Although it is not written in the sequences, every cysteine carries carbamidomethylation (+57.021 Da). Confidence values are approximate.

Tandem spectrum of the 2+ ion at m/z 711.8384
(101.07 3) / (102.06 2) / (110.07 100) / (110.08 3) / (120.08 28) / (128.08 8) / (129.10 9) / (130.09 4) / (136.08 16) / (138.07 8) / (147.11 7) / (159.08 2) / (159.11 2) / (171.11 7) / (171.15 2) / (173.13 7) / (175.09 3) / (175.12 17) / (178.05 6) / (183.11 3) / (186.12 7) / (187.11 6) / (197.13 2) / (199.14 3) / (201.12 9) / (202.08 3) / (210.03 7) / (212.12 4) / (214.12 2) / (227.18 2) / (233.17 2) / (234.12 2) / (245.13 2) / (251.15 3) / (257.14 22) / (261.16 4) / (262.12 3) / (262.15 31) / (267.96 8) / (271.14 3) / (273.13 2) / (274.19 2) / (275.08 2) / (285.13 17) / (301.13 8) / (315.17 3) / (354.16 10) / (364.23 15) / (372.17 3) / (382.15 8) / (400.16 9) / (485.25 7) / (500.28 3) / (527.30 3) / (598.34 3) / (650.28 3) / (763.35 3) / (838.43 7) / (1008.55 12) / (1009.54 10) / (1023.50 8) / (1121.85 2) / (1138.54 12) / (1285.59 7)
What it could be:
* HFDFLLGESDSR	99%
Mods: none
Monoisotopic mass: 1421.6575 Da
Backbone bonds with an ion: 7 of 11
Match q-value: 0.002
Residues whose order the peaks leave open: F4-L5, G7-D10
Matched peaks: {"y1": 175.12, "y2": 262.15, "y6": 650.28, "y7": 763.35, "y9": 1023.50, "y10": 1138.54, "y11": 1285.59, "b2": 285.13, "b3": 400.16, "y2-NH3": 245.13, "b3-H2O": 382.15, "a2": 257.14, "a3": 372.17, "internal-LG": 171.11, "internal-LL": 227.18, "internal-FL-CO": 233.17, "internal-FL": 261.16, "imm(E)": 102.06, "imm(H)": 110.07, "imm(F)": 120.08}

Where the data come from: The sample originates from Glycine max. Experimental condition: strain: Williams 82; material: stem; genotype: GmIFS2-YFP transgenic; treatment: Sclerotinia sclerotiorum infection; extract: anti-GFP co-immunoprecipitation. The digesting enzyme was trypsin. Instrument for these spectra: Q Exactive.